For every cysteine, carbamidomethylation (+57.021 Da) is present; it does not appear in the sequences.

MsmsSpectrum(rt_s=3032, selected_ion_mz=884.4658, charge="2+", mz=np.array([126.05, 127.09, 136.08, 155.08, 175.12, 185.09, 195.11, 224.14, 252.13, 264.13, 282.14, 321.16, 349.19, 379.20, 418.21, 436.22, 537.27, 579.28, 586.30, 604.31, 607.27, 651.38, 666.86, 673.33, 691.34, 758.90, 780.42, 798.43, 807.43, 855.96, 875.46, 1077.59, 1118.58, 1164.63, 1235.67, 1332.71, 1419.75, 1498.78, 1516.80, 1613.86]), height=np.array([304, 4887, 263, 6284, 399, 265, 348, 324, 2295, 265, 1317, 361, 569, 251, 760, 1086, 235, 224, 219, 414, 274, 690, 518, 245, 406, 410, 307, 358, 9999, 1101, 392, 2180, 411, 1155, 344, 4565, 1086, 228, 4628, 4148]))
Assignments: y(1) 175.12, y(5) 651.38, y(6) 780.42, y(9) 1077.59, y(10) 1164.63, y(11) 1235.67, y(12) 1332.71, y(12) 2+ 666.86, y(13) 1419.75, y(14) 1516.80, y(14) 2+ 758.90, y(15) 1613.86, y(15) 2+ 807.43, y(16) 2+ 855.96, b(2) 155.08, b(3) 252.13, b(4) 349.19, b(5) 436.22, b(7) 604.31, b(8) 691.34, y(14)-H2O 1498.78, y(15)-H2O 2+ 798.43, b(5)-H2O 418.21, b(7)-H2O 586.30, b(8)-H2O 673.33, a(2) 127.09, a(3) 224.14, prec-H2O 2+ 875.46, int PS 185.09, int PP 195.11, int PPS-H2O 264.13, int PPS 282.14, int PPPS 379.20, int PPSPAS 537.27, Y immonium 136.08
Potential peptides:
  GPPPSPASPSIQ[+0.9840]YSILR: 0.99
Elemental formula: C80H126N20O25; Error: -1.8 ppm; Explained intensity: 97%; Measured neutral mass: 1766.917 Da; Order taken from the database: P9-I11, Y13-L16

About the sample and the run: The sample originates from Homo sapiens. Fragmentation mode: HCD.